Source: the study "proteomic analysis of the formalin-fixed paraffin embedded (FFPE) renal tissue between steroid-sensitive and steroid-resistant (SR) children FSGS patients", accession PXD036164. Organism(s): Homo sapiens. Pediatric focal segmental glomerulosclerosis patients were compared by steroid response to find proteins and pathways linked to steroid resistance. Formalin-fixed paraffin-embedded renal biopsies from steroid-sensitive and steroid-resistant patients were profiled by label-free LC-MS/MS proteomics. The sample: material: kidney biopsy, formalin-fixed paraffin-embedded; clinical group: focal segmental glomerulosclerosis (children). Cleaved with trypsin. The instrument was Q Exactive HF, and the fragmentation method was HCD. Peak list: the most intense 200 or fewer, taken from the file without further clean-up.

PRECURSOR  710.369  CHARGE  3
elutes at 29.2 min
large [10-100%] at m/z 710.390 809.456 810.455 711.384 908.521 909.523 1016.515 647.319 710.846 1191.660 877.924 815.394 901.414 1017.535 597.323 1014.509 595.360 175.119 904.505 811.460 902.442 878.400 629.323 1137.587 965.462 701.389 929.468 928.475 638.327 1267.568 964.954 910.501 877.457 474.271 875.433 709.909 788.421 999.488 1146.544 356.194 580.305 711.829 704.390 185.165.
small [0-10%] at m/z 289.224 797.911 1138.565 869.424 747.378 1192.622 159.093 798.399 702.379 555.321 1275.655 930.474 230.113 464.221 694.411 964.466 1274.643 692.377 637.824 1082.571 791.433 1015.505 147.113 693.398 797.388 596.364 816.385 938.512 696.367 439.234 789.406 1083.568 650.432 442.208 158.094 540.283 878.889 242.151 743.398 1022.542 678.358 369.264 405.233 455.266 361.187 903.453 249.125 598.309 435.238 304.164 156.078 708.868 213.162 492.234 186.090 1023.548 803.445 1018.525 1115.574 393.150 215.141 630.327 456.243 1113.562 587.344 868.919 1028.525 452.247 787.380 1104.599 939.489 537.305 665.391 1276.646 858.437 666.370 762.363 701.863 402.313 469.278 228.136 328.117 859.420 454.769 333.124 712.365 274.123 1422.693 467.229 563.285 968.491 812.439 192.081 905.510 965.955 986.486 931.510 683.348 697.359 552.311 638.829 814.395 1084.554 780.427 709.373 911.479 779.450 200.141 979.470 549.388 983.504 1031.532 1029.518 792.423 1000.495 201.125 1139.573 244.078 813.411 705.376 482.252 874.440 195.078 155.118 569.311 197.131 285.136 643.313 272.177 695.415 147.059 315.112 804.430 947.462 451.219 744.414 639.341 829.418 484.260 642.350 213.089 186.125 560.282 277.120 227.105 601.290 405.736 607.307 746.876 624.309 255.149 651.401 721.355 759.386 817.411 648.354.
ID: GATLSH(cam)YNIVNNSNILGER
Reliability: uncertain, 40%
Runners-up: (cam)-GATLSHYNIVNNSNILGER - outside chance, 25%
Positional isomers that this scan does not fully resolve.
Observed mass: 2128.085 Da
Ion assignments under the best match: y9 (1016.52), b8 (901.41), b9 (1014.51), y1 (175.12), y6 (701.39), y4 (474.27), y7 (788.42), y9-NH3 (999.49), b3 (230.11), b9 iso1 (1015.51), b8-H2O^2+ (442.21), y1-NH3 (158.09), y3 (361.19), y2 (304.16), y10 (1115.57), b10 (1113.56), y5 (587.34), b7 (787.38), y9-NH3 iso1 (1000.50), b8^2+ (451.22), b6 (624.31)